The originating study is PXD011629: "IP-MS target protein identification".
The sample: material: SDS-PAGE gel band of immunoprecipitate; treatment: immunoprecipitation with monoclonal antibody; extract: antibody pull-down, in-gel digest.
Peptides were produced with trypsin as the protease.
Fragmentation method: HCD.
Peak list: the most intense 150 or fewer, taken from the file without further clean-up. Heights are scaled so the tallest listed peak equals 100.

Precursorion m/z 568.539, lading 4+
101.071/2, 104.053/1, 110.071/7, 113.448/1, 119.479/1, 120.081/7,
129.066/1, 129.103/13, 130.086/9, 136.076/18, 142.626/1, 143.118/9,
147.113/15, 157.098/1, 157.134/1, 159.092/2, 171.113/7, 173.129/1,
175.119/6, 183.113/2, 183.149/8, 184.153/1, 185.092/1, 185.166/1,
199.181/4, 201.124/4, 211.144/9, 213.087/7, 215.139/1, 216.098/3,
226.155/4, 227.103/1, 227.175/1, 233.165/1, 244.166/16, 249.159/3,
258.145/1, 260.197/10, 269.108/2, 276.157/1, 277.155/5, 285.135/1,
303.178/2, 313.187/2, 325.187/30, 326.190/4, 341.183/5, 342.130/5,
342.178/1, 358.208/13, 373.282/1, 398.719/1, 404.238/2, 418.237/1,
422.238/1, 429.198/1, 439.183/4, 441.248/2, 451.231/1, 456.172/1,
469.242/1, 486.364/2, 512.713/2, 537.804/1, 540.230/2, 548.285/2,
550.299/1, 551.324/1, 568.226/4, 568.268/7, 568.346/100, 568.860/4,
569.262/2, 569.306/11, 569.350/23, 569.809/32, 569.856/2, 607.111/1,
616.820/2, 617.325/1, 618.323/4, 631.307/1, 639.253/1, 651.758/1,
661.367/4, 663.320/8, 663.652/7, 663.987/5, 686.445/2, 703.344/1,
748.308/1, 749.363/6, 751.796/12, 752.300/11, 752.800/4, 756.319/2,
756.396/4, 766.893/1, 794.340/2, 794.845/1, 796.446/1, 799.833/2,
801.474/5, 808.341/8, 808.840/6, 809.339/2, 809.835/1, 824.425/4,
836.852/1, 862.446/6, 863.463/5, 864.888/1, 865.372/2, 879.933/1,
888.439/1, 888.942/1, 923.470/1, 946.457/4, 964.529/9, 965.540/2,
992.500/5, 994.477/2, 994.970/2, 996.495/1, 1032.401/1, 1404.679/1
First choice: LGLPDENKGDMHYDAEIILK - near certain
Mods: none
Theoretical neutral mass: 2270.1253 Da
Bonds covered: 13 of 19
Species: Homo sapiens
Residues the ladder does not order: L1-G2, P4-D5, E6-N7, G9-D10, M11-H12, A15-E16
Explained peaks: 104.053 imm M, 110.071 imm H, 129.103 y1-H2O, 130.086 y1-NH3, 136.076 imm Y, 143.118 a2, 147.113 y1, 171.113 b2, 260.197 y2, 342.130 int. PDE, 373.282 y3, 429.198 int. DAEI, 456.172 int. PDEN, 486.364 y4, 616.820 y10++, 617.325 y10++ iso1, 663.320 y17+++, 663.652 y17+++ iso1, 663.987 y17+++ iso2, 686.445 y6, 766.893 y13++, 801.474 y7, 888.439 y15++, 888.942 y15++ iso1, 964.529 y8, 965.540 y8 iso1, 994.477 y17++, 994.970 y17++ iso1, 1404.679 y12